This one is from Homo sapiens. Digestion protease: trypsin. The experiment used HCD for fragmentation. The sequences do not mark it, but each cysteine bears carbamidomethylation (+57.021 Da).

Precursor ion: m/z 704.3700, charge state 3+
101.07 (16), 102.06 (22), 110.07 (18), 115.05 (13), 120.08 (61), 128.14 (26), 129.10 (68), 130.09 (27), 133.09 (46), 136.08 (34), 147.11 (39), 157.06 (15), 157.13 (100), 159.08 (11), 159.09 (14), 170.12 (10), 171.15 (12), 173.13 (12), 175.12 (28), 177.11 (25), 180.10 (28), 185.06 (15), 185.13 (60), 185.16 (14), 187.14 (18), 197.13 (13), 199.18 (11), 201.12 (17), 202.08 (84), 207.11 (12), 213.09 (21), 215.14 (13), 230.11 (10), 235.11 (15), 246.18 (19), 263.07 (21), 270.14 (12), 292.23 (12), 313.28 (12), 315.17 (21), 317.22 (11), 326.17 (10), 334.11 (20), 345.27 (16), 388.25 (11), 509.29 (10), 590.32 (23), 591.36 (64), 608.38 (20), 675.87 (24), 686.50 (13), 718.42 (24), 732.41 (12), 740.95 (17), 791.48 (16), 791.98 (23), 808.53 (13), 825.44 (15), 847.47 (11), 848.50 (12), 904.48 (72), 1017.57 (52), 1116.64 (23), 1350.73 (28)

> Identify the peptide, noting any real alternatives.
SNLM(ox)DAISFVLGEKTSNLR
Match confidence: 90%
Competing matches: none in contention

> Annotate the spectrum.
202.08 b2 | 904.48 y8 | 120.08 F immonium | 1017.57 y9 | 175.12 y1 | 1350.73 y12 | 718.42 y6 | 675.87 y12++ | 1116.64 y10 | 590.32 y5 | 102.06 E immonium | 315.17 b3 | 334.11 internal M(ox)DA | 825.44 y15++ | 185.06 b2-NH3 | 732.41 y13++ | 847.47 y7 | 509.29 y9++

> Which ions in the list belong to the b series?
b2 and b3.